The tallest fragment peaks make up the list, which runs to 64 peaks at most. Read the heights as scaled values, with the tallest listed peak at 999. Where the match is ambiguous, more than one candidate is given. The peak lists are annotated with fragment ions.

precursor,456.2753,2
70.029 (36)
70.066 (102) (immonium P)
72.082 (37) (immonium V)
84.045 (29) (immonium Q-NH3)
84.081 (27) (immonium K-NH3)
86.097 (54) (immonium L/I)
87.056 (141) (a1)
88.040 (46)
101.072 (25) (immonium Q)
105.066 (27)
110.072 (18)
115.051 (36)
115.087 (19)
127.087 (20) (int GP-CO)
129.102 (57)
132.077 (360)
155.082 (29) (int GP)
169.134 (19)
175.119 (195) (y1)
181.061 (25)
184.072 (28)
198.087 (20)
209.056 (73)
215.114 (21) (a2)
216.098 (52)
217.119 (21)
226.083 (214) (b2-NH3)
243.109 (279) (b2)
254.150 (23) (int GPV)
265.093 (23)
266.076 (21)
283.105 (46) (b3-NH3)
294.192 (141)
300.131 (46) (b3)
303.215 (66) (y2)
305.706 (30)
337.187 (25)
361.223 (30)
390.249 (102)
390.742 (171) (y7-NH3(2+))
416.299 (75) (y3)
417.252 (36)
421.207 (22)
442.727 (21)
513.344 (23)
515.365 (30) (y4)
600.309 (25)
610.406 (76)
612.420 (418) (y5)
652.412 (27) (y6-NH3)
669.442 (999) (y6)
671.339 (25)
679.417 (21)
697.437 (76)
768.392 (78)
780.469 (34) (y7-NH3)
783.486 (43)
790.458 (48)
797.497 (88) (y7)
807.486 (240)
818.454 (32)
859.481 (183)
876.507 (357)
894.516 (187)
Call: NQGPVIKR
Probability: 99%
Molecular formula: C39H70N14O11; Calculated mass: 910.5348 Da; Protein match: Small ribosomal subunit protein uS7m (MRPS7, Q9Y2R9); Taxon: Homo sapiens; Precursor neutral mass: 910.536 Da; Residues the ladder does not order: none

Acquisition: In terms of species, the sample is from Homo sapiens. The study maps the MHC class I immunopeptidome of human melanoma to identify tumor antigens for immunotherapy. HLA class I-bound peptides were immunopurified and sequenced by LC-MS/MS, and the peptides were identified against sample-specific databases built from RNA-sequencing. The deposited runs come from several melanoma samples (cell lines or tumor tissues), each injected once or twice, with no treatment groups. Sample details: extract: MHC class I immunoprecipitated peptides. Which protease was used? None; the peptides were measured undigested. MS/MS acquired on orbitrap.